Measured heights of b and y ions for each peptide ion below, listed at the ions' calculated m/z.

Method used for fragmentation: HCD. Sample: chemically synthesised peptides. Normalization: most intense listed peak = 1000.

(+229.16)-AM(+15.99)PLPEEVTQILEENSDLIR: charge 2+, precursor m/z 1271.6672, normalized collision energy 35
175.119;478 [y1]
288.203;87 [y2]
301.207;1000 [b1]
401.287;957 [y3]
448.243;1000 [b2]
516.314;87 [y4]
545.295;87 [b3]
603.346;87 [y5]
658.380;696 [b4]
717.389;304 [y6]
846.432;391 [y7]
884.475;87 [b6]
942.981;87 [y16 2+]
975.474;261 [y8]
1013.518;174 [b7]
1088.558;391 [y9]
1112.586;130 [b8]
1201.642;261 [y10]
1213.634;87 [b9]
1329.701;174 [y11]
1341.692;87 [b10]
1430.749;348 [y12]
1454.776;87 [b11]
1529.817;217 [y13]
1567.860;43 [b12]
1658.859;174 [y14]
1787.902;43 [y15]
1884.955;957 [y16]

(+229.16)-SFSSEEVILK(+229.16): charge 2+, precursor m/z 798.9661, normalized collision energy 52
317.202;1000 [b1]
376.276;350 [y1]
464.271;300 [b2]
489.360;160 [y2]
551.303;350 [b3]
602.444;50 [y3]
638.335;380 [b4]
767.377;530 [b5]
896.420;380 [b6]

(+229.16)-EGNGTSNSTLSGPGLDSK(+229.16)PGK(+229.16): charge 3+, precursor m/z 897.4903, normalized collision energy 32
359.213;320 [b1]
376.276;590 [y1]
416.234;80 [b2]
433.297;110 [y2]
444.308;40 [y4 2+]
487.824;810 [y5 2+]
530.277;140 [b3]
530.350;1000 [y3]
545.337;90 [y6 2+]
587.299;120 [b4]
678.916;260 [y9 2+]
688.346;220 [b5]
707.427;200 [y10 2+]
750.943;170 [y11 2+]
775.378;110 [b6]
807.485;90 [y12 2+]
889.421;270 [b7]
976.453;110 [b8]
1077.501;250 [b9]
1081.061;90 [b18 2+]
1089.667;170 [y6]
1190.585;170 [b10]
1277.617;170 [b11]
1334.639;120 [b12]
1356.825;110 [y9]
1413.847;100 [y10]
1500.879;110 [y11]
1716.824;100 [b16]

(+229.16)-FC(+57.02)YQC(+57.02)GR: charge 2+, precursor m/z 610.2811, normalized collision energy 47
175.119;610 [y1]
232.140;270 [y2]
377.239;630 [b1]
392.171;190 [y3]
520.230;100 [y4]
537.269;1000 [b2]
683.293;120 [y5]
700.333;200 [b3]
828.391;90 [b4]
843.324;100 [y6]

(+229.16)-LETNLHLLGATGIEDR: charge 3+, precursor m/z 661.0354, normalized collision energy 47
175.119;450 [y1]
290.146;170 [y2]
343.254;200 [b1]
419.188;20 [y3]
469.269;50 [b6 2+]
472.297;300 [b2]
525.811;10 [b7 2+]
532.273;10 [y4]
573.345;260 [b3]
589.294;40 [y5]
687.387;1000 [b4]
690.342;40 [y6]
761.379;20 [y7]
800.472;330 [b5]
818.400;110 [y8]
931.484;90 [y9]
1044.568;40 [y10]

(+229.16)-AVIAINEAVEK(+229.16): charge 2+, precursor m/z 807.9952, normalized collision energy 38
301.207;730 [b1]
376.276;470 [y1]
400.276;1000 [b2]
505.318;380 [y2]
513.360;650 [b3]
584.397;750 [b4]
604.387;190 [y3]
675.424;240 [y4]
697.481;280 [b5]
804.466;110 [y5]
811.524;120 [b6]
918.509;250 [y6]
940.567;130 [b7]
1011.604;110 [b8]
1031.593;140 [y7]
1102.631;190 [y8]
1110.672;60 [b9]
1215.715;120 [y9]
1239.715;30 [b10]
1314.783;50 [y10]

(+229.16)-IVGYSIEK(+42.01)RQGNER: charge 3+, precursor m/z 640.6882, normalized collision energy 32
175.119;400 [y1]
304.162;40 [y2]
343.254;220 [b1]
442.323;90 [b2]
465.249;1000 [y7 2+]
475.226;120 [y4]
499.344;160 [b3]
603.284;190 [y5]
629.829;30 [y10 2+]
659.390;150 [b9 2+]
662.407;200 [b4]
711.360;40 [y11 2+]
723.419;50 [b10 2+]
739.871;200 [y12 2+]
749.440;310 [b5]
751.930;60 [b11 2+]
789.405;430 [y13 2+]
808.952;110 [b12 2+]
862.524;170 [b6]
873.473;370 [b13 2+]
991.566;280 [b7]

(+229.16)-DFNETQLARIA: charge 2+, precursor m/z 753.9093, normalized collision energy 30
345.197;500 [b1]
652.843;1000 [b9 2+]
709.385;500 [b10 2+]
735.351;250 [b4]
772.468;250 [y7]
964.457;250 [b6]
1162.621;250 [y10]

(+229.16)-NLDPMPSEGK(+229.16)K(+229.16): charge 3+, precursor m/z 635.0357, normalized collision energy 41
344.213;380 [b1]
376.276;270 [y1]
395.781;110 [y3 2+]
457.297;170 [b2]
460.302;40 [y4 2+]
503.818;20 [y5 2+]
552.345;490 [y6 2+]
572.324;1000 [b3]
617.865;70 [y7 2+]
666.391;240 [y8 2+]
669.377;80 [b4]
723.905;20 [y9 2+]
733.534;20 [y2]
780.447;20 [y10 2+]
790.555;80 [y3]
800.417;100 [b5]
919.598;30 [y4]
1006.630;50 [y5]
1103.682;210 [y6]
1234.723;30 [y7]
1331.776;40 [y8]

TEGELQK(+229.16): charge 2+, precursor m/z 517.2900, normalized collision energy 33
231.098;660 [b2]
288.119;280 [b3]
376.276;810 [y1]
417.162;230 [b4]
504.334;1000 [y2]
617.418;820 [y3]
746.461;150 [y4]
803.482;840 [y5]

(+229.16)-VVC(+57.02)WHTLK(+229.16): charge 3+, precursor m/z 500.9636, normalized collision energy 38
329.239;360 [b1]
364.237;100 [y4 2+]
376.276;710 [y1]
428.307;520 [b2]
456.242;130 [b5 2+]
489.360;760 [y2]
506.765;130 [b6 2+]
537.292;30 [y6 2+]
563.307;40 [b7 2+]
586.826;20 [y7 2+]
588.338;950 [b3]
590.407;1000 [y3]
727.466;140 [y4]
774.417;280 [b4]
913.546;10 [y5]

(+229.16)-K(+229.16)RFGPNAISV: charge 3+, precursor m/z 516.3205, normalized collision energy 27
118.086;165 [y1]
205.118;835 [y2]
318.202;22 [y3]
579.861;66 [b6 2+]
615.380;692 [b7 2+]
671.922;1000 [b8 2+]
715.438;308 [b9 2+]

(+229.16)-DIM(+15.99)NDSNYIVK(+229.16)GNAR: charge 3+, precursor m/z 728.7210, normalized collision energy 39
175.119;500 [y1]
246.156;50 [y2]
345.197;820 [b1]
387.743;80 [y5 2+]
417.220;260 [y4]
437.277;110 [y6 2+]
458.281;380 [b2]
493.819;140 [y7 2+]
575.351;160 [y8 2+]
605.317;120 [b3]
632.372;130 [y9 2+]
675.888;1000 [y10 2+]
733.402;60 [y11 2+]
774.478;160 [y5]
790.423;100 [y12 2+]
834.386;80 [b5]
873.547;300 [y6]
921.419;80 [b6]
986.631;130 [y7]
1005.522;40 [b14 2+]
1035.461;60 [b7]
1149.694;50 [y8]

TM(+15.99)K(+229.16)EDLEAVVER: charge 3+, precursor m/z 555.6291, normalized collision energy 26
175.119;120 [y1]
249.090;140 [b2]
303.678;270 [b3 2+]
368.199;330 [b4 2+]
403.230;260 [y3]
408.235;30 [y7 2+]
425.713;730 [b5 2+]
482.255;300 [b6 2+]
502.298;400 [y4]
546.776;250 [b7 2+]
573.336;950 [y5]
582.294;120 [b8 2+]
606.348;30 [b3]
702.378;1000 [y6]
708.898;690 [y10 2+]
735.391;40 [b4]
815.462;380 [y7]
850.418;90 [b5]
930.489;270 [y8]
1059.532;110 [y9]